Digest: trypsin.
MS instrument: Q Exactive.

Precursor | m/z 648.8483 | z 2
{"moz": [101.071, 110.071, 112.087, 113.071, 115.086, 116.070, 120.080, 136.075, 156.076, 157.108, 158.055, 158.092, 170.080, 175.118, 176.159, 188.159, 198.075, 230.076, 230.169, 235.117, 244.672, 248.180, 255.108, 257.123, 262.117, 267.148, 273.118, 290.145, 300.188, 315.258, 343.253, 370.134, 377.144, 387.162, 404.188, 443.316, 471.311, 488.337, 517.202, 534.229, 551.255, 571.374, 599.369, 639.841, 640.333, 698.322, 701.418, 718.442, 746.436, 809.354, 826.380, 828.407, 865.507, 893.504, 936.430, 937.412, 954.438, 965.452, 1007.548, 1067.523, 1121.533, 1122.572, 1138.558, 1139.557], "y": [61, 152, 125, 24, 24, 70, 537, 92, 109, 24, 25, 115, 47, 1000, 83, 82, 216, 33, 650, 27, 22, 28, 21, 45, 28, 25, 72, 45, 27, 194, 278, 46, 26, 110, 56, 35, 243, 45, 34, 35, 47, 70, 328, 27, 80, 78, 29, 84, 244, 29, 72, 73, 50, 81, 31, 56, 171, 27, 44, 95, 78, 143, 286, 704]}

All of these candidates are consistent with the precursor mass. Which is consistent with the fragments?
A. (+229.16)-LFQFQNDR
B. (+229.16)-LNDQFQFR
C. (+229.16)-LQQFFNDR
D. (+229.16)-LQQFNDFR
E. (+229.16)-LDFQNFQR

C
Matches (b and y ions) = 8 for A, 4 for B, 14 for C, 10 for D and 4 for E.

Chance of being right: 0.99
Fragment assignments: 101.071: imm(Q), 112.087: imm(R-NH3), 120.080: imm(F), 157.108: y1-H2O, 158.092: y1-NH3, 175.118: y1, 230.076: internal ND, 230.169: whole tag, 257.123: internal QQ, 262.117: internal FN, 273.118: y2-NH3, 290.145: y2, 315.258: a1, 343.253: b1, 377.144: internal FND, 387.162: y3-NH3, 404.188: y3, 443.316: a2, 471.311: b2, 534.229: y4-NH3, 551.255: y4, 571.374: a3, 599.369: b3, 639.841: p-H2O(2+), 640.333: p-NH3(2+), 698.322: y5, 718.442: a4, 746.436: b4, 809.354: y6-NH3, 826.380: y6, 865.507: a5, 893.504: b5, 936.430: y7-H2O, 937.412: y7-NH3, 954.438: y7, 1007.548: b6, 1122.572: b7